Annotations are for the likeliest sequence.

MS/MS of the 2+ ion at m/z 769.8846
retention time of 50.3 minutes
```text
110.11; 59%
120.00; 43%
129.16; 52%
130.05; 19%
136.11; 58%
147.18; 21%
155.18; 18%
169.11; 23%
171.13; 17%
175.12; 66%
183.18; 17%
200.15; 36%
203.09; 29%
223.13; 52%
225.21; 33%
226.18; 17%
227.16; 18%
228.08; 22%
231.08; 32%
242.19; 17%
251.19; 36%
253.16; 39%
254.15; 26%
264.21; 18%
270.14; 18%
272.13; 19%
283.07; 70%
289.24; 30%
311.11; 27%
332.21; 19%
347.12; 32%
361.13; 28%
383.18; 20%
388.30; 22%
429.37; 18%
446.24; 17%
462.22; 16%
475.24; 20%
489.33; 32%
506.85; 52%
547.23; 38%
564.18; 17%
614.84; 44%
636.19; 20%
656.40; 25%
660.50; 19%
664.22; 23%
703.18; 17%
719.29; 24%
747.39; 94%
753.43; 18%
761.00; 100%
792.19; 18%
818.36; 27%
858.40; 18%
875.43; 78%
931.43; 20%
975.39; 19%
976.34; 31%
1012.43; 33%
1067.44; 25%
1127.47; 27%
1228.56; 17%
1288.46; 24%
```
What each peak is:
mz,ion
110.11,imm(H)
120.00,imm(F)
175.12,y1+
228.08,y2-H2O+
283.07,a2+
311.11,b2+
347.12,y3+
446.24,y4+
506.85,y9++
547.23,y5+
564.18,y10++
614.84,y11++
636.19,a5+
664.22,b5+
747.39,y7+
761.00,parent-H2O++
792.19,b6+
858.40,y8-NH3+
875.43,y8+
975.39,b8-NH3+
1012.43,y9+
1127.47,y10+
1228.56,y11+
Suggested sequence: YFTDHQSLTVTAR
Conf.: near certain
Modified residues: none; Calculated mass: 1537.7525 Da; Explained intensity: 47%; Bond coverage: 9 of 12; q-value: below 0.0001; Measured neutral mass: 1537.755 Da; Order not fixed by the main ion series: Y1-F2, S7-L8, T11-A12

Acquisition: Sampled organism(s): Salmonella phage SPN3US. Experimental condition: material: cells; medium: M9CA medium with glucose. Digest: trypsin. Acquisition was done on Orbitrap Fusion Lumos. Low-resolution MS/MS; allow 0.5 m/z on fragment masses.